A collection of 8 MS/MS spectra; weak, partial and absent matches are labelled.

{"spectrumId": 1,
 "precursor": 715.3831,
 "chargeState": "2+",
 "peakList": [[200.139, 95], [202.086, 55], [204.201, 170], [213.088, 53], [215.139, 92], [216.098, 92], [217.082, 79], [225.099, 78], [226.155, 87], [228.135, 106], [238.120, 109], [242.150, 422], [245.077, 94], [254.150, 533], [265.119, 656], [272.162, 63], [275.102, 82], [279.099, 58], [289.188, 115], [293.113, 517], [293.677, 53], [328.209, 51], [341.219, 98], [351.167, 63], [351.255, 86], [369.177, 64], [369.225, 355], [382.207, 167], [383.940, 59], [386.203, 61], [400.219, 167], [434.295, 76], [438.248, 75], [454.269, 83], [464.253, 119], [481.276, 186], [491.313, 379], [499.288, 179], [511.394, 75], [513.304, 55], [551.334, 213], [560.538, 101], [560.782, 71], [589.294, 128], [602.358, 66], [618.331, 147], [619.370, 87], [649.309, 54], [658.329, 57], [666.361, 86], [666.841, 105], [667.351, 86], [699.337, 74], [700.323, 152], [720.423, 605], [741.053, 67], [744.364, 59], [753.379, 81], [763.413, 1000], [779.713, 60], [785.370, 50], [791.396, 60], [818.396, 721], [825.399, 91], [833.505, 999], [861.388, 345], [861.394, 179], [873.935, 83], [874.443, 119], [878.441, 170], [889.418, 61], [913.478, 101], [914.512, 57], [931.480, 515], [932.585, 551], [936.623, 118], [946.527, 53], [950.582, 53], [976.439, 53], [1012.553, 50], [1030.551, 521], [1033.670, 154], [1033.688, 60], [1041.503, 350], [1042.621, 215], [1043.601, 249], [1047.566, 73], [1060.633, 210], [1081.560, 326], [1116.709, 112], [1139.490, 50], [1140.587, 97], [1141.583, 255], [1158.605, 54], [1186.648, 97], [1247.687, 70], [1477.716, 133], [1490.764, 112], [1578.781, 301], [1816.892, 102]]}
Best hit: GTIQVITQGT(ph)SLK(+4), probability 75% or GTIQVITQGTS(ph)LK(+4), probability 20%
Peaks accounted for (top candidate):
| m/z | ion |
|---|---|
| 351.255 | y3 +SLK(+4) |
| 589.294 | y5 +GT(ph) |
| 818.396 | y7 +TQ |
| 931.480 | y8 +I |
| 1030.551 | y9 +V |
| 1158.605 | y10 +Q |
| 272.162 | b3 +GTI |
| 400.219 | b4 +Q |
| 499.288 | b5 +V |
| 434.295 | y4-H3PO4 |
| 491.313 | y5-H3PO4 |
| 619.370 | y6-H3PO4 |
| 699.337 | y6-H2O |
| 700.323 | y6-NH3 |
| 720.423 | y7-H3PO4 |
| 833.505 | y8-H3PO4 |
| 913.478 | y8-H2O |
| 1060.633 | y10-H3PO4 |
| 1141.583 | y10-NH3 |
| 254.150 | b3-H2O |
| 382.207 | b4-H2O |
| 481.276 | b5-H2O |
| 200.139 | internal QV-CO |
| 215.139 | internal TI |
| 228.135 | internal QV |
| 242.150 | internal IQ |
| 341.219 | internal IQV |

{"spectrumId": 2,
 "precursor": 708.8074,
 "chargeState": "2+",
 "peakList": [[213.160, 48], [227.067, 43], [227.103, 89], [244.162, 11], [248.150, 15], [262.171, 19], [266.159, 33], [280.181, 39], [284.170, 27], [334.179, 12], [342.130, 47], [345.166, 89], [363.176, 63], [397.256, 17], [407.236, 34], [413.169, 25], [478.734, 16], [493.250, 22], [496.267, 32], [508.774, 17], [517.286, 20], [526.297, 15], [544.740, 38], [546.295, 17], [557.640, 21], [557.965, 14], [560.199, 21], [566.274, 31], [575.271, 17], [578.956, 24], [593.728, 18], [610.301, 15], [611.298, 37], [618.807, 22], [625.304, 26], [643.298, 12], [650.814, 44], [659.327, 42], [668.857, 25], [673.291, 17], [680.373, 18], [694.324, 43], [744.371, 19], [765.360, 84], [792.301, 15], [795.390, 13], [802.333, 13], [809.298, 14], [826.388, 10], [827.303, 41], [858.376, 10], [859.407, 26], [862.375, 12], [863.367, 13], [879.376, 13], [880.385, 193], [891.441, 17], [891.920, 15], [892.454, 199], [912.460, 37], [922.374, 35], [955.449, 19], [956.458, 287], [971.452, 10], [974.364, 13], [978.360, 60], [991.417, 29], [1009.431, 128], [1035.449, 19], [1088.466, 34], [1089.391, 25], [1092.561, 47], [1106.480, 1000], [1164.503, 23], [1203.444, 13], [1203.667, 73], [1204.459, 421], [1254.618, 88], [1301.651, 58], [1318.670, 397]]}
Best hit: VIPEDAS(ph)ESEEK(+4), probability 90% or VIPEDASES(ph)EEK(+4), probability 5%
Elemental formula: C55H86[2H]4N13O28P; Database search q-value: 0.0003
Peaks accounted for (top candidate):
| m/z | ion |
|---|---|
| 280.181 | y2 +EK(+4) |
| 496.267 | y4 +SE |
| 863.367 | y7 +AS(ph)E |
| 978.360 | y8 +D |
| 1204.459 | y10 +PE |
| 213.160 | b2 +VI |
| 625.304 | b6 |
| 792.301 | b7 +S(ph) |
| 262.171 | y2-H2O |
| 765.360 | y7-H3PO4 |
| 880.385 | y8-H3PO4 |
| 1009.431 | y9-H3PO4 |
| 1089.391 | y9-H2O |
| 1106.480 | y10-H3PO4 |
| 593.728 | y10-H2O 2+ |
| 610.301 | y11-H3PO4 2+ |
| 694.324 | b7-H3PO4 |
| 227.103 | internal PE |
| 342.130 | internal PED |
| 413.169 | internal PEDA |

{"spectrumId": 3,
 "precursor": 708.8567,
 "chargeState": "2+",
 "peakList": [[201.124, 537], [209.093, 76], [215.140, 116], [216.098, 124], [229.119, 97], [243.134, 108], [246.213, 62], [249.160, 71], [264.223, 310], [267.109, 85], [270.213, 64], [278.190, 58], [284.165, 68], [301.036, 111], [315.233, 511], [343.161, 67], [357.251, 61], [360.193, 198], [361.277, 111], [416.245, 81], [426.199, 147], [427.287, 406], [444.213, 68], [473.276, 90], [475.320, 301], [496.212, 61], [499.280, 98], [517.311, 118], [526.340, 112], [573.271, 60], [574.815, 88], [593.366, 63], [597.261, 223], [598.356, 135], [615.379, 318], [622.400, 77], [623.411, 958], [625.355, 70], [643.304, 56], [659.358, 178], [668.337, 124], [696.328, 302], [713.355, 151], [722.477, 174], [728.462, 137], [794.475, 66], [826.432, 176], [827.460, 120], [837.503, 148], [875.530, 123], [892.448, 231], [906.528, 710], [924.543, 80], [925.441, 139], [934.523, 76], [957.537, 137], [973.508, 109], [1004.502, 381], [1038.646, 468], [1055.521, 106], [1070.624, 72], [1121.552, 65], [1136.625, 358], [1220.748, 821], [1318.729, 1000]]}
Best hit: S(ph)IK(+4)S(ph)DVPVYLK(+4), probability 99%
Elemental formula: C58H91[2H]8N13O23P2
Peaks accounted for:
| m/z | ion |
|---|---|
| 264.223 | y2 +LK(+4) |
| 427.287 | y3 +Y |
| 623.411 | y5 +PV |
| 722.477 | y6 +V |
| 837.503 | y7 +D |
| 1004.502 | y8 +S(ph) |
| 1136.625 | y9 +K(+4) |
| 625.355 | y10 2+ +I |
| 246.213 | y2-H2O |
| 906.528 | y8-H3PO4 |
| 1038.646 | y9-H3PO4 |
| 315.233 | b3-H3PO4 |
| 597.261 | b5-H3PO4 |
| 696.328 | b6-H3PO4 |
| 892.448 | b8-H3PO4 |
| 1055.521 | b9-H3PO4 |
| 360.193 | internal PVY |
| 473.276 | internal PVYL |

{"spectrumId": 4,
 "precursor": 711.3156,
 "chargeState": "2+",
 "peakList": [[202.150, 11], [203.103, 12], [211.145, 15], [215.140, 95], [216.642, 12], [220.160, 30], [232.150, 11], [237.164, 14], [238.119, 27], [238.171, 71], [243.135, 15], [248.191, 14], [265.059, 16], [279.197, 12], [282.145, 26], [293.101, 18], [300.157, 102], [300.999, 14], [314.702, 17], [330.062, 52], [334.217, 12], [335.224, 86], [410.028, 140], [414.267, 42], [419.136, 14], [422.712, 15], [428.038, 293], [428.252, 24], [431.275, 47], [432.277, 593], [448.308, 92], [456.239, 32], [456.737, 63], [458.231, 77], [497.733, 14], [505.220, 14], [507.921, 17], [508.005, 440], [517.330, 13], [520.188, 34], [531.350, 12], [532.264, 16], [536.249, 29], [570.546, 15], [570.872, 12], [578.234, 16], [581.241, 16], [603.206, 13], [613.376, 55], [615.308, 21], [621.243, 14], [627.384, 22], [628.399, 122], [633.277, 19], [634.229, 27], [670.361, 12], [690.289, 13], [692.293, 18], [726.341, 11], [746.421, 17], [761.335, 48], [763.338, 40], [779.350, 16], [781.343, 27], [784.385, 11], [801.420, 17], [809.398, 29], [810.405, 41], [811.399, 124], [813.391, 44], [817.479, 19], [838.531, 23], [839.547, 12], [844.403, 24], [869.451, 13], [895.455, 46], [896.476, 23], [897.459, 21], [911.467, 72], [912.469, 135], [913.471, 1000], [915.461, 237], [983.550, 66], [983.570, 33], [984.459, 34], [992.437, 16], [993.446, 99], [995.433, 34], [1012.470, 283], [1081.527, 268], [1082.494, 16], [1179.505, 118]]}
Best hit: EIPS(ph)ATQS(ph)PISK(+4), probability 99%
Elemental formula: C54H90[2H]4N14O26P2; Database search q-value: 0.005
Peaks accounted for:
| m/z | ion |
|---|---|
| 238.171 | y2 +SK(+4) |
| 448.308 | y4 +PI |
| 615.308 | y5 +S(ph) |
| 422.712 | y7 2+ +TQ |
| 915.461 | y8 +A |
| 458.231 | y8 2+ |
| 1179.505 | y10 +PS(ph) |
| 243.135 | b2 +EI |
| 220.160 | y2-H2O |
| 517.330 | y5-H3PO4 |
| 726.341 | y6-NH3 |
| 817.479 | y8-H3PO4 |
| 1081.527 | y10-H3PO4 |
| 215.140 | a2 |

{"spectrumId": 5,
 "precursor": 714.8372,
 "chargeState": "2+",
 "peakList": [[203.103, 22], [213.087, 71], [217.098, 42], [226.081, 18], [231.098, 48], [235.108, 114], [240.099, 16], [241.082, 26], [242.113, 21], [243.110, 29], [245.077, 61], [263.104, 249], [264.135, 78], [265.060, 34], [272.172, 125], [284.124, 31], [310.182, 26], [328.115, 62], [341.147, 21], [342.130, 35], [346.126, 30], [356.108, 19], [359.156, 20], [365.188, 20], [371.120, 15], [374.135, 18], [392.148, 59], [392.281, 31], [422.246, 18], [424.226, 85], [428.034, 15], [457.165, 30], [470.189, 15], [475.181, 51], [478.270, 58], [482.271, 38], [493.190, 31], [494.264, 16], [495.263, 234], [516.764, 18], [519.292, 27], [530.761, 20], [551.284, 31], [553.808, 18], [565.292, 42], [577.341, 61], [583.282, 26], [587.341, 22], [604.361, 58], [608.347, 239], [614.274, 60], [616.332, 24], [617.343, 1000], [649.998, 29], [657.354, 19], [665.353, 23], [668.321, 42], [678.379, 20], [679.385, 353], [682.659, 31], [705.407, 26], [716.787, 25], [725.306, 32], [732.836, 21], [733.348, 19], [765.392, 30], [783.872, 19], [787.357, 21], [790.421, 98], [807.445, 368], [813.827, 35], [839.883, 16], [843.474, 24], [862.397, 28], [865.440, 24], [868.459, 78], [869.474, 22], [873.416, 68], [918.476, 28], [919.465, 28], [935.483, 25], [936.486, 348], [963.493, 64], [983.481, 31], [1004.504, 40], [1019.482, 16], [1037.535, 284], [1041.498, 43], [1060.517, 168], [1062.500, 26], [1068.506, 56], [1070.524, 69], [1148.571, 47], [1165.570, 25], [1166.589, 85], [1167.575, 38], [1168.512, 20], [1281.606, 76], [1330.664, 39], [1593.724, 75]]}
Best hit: FDETEQALANER(+6), probability 99%
Elemental formula: C53[13C]6H91N17O24; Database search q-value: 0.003
Peaks accounted for:
| m/z | ion |
|---|---|
| 310.182 | y2 +ER(+6) |
| 424.226 | y3 +N |
| 495.263 | y4 +A |
| 608.347 | y5 +L |
| 679.385 | y6 +A |
| 807.445 | y7 +Q |
| 936.486 | y8 +E |
| 1037.535 | y9 +T |
| 1166.589 | y10 +E |
| 1281.606 | y11 +D |
| 263.104 | b2 +FD |
| 392.148 | b3 +E |
| 493.190 | b4 +T |
| 790.421 | y7-NH3 |
| 918.476 | y8-H2O |
| 919.465 | y8-NH3 |
| 1148.571 | y10-H2O |
| 374.135 | b3-H2O |
| 475.181 | b4-H2O |
| 235.108 | a2 |
| 203.103 | internal ET-CO |
| 213.087 | internal ET-H2O |
| 231.098 | internal ET |
| 245.077 | internal DE |
| 328.115 | internal DET-H2O |
| 341.147 | internal TEQ-H2O |
| 346.126 | internal DET |
| 359.156 | internal TEQ |
| 1167.575 | y10 M+1 |

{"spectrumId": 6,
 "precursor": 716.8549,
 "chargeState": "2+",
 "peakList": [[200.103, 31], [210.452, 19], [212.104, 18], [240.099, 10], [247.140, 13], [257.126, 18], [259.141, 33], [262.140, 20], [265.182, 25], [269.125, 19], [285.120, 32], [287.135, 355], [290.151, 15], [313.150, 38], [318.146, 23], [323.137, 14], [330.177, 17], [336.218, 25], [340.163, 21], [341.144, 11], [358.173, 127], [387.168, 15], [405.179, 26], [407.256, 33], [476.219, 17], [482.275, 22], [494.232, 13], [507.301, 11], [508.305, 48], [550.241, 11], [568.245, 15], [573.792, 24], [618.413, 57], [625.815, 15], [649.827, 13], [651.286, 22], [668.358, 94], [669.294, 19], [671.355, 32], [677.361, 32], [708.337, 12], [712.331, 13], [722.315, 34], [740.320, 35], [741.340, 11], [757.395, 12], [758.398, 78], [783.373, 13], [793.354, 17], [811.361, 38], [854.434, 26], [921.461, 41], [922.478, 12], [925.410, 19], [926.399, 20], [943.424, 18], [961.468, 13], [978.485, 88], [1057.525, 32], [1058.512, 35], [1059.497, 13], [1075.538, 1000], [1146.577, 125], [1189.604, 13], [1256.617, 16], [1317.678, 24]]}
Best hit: TGQAPGYSYTAANK(+4), probability 99%
Elemental formula: C62H89[2H]4N17O22; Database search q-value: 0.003
Peaks accounted for:
| m/z | ion |
|---|---|
| 265.182 | y2 +NK(+4) |
| 336.218 | y3 +A |
| 407.256 | y4 +A |
| 508.305 | y5 +T |
| 758.398 | y7 +SY |
| 921.461 | y8 +Y |
| 978.485 | y9 +G |
| 1075.538 | y10 +P |
| 1146.577 | y11 +A |
| 573.792 | y11 2+ |
| 287.135 | b3 +TGQ |
| 358.173 | b4 +A |
| 925.410 | b9 |
| 961.468 | y9-NH3 |
| 1057.525 | y10-H2O |
| 1058.512 | y10-NH3 |
| 1256.617 | y12-H2O |
| 269.125 | b3-H2O |
| 340.163 | b4-H2O |
| 341.144 | b4-NH3 |
| 494.232 | b6-H2O |
| 259.141 | a3 |
| 330.177 | a4 |
| 708.337 | prec-NH3 2+ |
| 200.103 | internal QA |
| 257.126 | internal GQA |
| 318.146 | internal PGY |
| 405.179 | internal PGYS |
| 568.245 | internal PGYSY |
| 669.294 | internal PGYSYT |
| 922.478 | y8 M+1 |
| 926.399 | b9 M+1 |

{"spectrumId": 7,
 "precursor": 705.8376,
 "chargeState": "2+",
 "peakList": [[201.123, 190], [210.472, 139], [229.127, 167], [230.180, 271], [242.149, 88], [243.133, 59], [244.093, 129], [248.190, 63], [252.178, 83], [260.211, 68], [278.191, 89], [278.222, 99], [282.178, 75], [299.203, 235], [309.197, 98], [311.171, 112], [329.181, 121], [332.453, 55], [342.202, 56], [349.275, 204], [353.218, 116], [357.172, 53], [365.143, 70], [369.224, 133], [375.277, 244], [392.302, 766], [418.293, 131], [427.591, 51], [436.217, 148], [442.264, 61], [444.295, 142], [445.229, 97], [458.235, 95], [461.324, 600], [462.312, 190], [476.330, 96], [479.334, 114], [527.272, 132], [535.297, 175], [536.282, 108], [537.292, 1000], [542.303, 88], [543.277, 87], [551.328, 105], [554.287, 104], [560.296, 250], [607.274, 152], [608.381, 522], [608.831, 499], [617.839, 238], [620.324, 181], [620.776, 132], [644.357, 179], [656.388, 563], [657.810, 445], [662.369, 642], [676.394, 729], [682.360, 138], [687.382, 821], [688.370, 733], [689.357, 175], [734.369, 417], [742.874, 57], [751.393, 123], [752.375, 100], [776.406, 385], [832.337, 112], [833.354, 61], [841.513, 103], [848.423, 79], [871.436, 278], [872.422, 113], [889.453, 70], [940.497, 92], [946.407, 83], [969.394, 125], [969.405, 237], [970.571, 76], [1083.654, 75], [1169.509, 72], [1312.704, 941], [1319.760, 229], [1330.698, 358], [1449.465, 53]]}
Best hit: VAASLHNT(ph)PMGAR(+6), probability 99%
Elemental formula: C49[13C]6H94N19O20PS; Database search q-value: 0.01
Peaks accounted for:
| m/z | ion |
|---|---|
| 252.178 | y2 +AR(+6) |
| 309.197 | y3 +G |
| 537.292 | y5 +PM |
| 832.337 | y7 +NT(ph) |
| 969.405 | y8 +H |
| 1169.509 | y10 +SL |
| 620.776 | y11 2+ +A |
| 242.149 | b3 +VAA |
| 329.181 | b4 +S |
| 442.264 | b5 +L |
| 620.324 | y6-H3PO4 |
| 734.369 | y7-H3PO4 |
| 871.436 | y8-H3PO4 |
| 436.217 | y8-H3PO4 2+ |
| 536.282 | y10-H3PO4 2+ |
| 311.171 | b4-H2O |
| 776.406 | b8-H3PO4 |
| 833.354 | y7 M+1 |

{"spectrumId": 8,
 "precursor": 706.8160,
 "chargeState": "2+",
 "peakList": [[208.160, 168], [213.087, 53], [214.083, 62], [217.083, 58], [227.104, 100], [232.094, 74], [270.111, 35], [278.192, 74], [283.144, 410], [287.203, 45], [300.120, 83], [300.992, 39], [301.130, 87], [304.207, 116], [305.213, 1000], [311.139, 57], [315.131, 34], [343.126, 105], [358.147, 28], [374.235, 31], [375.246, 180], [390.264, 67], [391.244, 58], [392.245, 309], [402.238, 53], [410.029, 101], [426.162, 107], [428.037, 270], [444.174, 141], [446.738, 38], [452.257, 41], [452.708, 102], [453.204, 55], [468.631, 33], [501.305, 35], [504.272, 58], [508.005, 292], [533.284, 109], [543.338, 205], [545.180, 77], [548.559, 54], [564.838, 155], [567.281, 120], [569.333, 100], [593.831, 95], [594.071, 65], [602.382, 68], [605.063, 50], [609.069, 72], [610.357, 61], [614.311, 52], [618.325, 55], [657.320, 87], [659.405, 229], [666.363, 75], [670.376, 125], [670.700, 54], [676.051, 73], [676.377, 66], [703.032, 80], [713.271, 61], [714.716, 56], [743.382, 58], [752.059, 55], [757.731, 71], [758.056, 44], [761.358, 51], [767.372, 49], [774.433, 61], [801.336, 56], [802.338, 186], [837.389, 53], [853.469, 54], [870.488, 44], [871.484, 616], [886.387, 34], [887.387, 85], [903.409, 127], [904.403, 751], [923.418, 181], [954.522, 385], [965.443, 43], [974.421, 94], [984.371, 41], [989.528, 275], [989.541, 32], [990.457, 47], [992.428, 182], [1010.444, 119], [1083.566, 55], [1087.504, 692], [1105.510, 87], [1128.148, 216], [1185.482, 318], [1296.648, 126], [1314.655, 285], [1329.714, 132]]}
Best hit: SGSET(ph)PDGPLSPGK(+4), probability 95%
Elemental formula: C55H86[2H]4N15O26P; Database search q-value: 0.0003
Peaks accounted for:
| m/z | ion |
|---|---|
| 208.160 | y2 +GK(+4) |
| 305.213 | y3 +P |
| 392.245 | y4 +S |
| 602.382 | y6 +PL |
| 659.405 | y7 +G |
| 774.433 | y8 +D |
| 871.484 | y9 +P |
| 232.094 | b3 +SGS |
| 287.203 | y3-H2O |
| 374.235 | y4-H2O |
| 853.469 | y9-H2O |
| 954.522 | y10-H3PO4 |
| 1083.566 | y11-H3PO4 |
| 614.311 | y13-H3PO4 2+ |
| 214.083 | b3-H2O |
| 343.126 | b4-H2O |
| 444.174 | b5-H3PO4 |
| 713.271 | b8-H3PO4 |
| 923.418 | b10-H3PO4 |
| 1010.444 | b11-H3PO4 |
| 270.111 | internal PDG |
| 452.257 | internal PLSPG |
| 567.281 | internal PDGPLS |

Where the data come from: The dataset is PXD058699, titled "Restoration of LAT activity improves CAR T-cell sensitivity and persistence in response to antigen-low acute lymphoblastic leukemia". The sample is from Homo sapiens. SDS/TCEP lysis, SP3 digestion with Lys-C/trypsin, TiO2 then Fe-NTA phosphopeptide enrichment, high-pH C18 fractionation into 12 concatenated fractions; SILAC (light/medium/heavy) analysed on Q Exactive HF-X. Digestion enzyme: trypsin. Acquisition instrument: Q Exactive HF-X. Peaks come from MaxQuant's processed lists, in which most multiply charged fragments are given as 1+.